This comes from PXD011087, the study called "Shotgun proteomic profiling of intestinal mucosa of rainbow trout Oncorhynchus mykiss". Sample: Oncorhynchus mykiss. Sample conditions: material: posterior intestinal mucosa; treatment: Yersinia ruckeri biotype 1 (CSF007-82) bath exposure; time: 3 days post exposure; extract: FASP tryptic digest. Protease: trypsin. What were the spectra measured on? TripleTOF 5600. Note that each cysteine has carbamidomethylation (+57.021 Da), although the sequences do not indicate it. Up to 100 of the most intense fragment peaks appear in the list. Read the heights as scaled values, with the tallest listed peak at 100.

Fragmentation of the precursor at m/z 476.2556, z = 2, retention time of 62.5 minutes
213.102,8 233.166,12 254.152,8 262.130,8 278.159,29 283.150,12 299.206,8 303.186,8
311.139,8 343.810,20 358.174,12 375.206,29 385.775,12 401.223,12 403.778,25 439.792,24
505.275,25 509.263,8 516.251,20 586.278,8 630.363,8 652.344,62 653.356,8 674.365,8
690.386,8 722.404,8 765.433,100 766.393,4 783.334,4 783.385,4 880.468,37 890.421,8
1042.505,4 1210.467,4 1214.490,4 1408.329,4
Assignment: ADIFNLMK (confidence 0.45); ADIFNIMK (confidence 0.45)
Leucine and isoleucine cannot be told apart here.
Precursor neutral mass: 950.497 Da
Annotated peaks (top candidate): 765.433 y6, 652.344 y5, 880.468 y7, 278.159 y2, 375.206 internal-IFN, 505.275 y4